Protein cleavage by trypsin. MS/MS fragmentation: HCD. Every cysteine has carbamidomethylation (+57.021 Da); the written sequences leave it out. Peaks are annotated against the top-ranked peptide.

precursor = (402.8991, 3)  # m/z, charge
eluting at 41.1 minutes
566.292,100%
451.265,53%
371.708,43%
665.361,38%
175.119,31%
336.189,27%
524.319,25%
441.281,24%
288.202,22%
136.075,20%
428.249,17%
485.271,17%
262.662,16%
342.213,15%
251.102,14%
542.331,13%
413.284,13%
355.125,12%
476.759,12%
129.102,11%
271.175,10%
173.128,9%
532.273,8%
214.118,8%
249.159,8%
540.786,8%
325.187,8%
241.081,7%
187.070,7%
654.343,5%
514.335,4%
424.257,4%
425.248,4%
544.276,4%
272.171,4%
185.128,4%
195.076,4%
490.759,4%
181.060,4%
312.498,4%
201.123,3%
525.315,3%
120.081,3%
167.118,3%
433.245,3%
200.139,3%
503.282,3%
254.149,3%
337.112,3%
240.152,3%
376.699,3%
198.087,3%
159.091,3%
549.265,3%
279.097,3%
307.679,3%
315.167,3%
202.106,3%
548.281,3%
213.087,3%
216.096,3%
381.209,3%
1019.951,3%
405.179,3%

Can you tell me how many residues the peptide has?
The peptide has 10 residues.

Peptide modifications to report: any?
Modifications to report: none.

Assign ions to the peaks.
175.119 y1 +R | 288.202 y2 +I | 451.265 y3 +Y | 566.292 y4 +D | 665.361 y5 +V | 433.245 y7(2+) +VT | 342.213 b3 +KVN | 441.281 b4 +V | 542.331 b5 +T | 271.175 y2-17 | 548.281 y4-18 | 549.265 y4-17 | 325.187 b3-17 | 424.257 b4-17 | 524.319 b5-18 | 262.662 b5-18(2+) | 413.284 a4 | 514.335 a5 | 173.128 internal VT-28 | 201.123 internal VT | 214.118 internal VN | 251.102 internal DY-28 | 279.097 internal DY | 315.167 internal NVT | 136.075 imm Y

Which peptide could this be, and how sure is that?
KVNVTVDYIR
Posterior probability: 0.99